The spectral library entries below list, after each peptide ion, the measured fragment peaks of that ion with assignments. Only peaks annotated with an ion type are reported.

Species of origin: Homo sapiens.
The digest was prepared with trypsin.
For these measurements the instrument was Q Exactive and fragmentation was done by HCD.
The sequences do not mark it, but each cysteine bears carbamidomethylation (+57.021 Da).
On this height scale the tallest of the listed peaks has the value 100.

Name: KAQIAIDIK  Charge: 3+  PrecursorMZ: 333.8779
84.045 4 imm. Q-NH3
84.081 28 imm. K-NH3
86.097 100 imm. L/I
129.102 26 y1-H2O
130.086 13 y1-NH3
147.113 28 y1
200.139 4 b2
212.139 3 b4-H2O(2+)
260.197 22 y2
300.155 5 internal-AID
310.187 3 b3-H2O
311.169 4 b3-NH3
313.188 3 internal-AQI
328.196 17 b3
375.224 11 y3
413.288 3 a4
424.258 3 b4-NH3
441.282 17 b4
484.326 3 a5
488.308 17 y4
512.320 5 b5
559.344 8 y5
Reliability: 0.99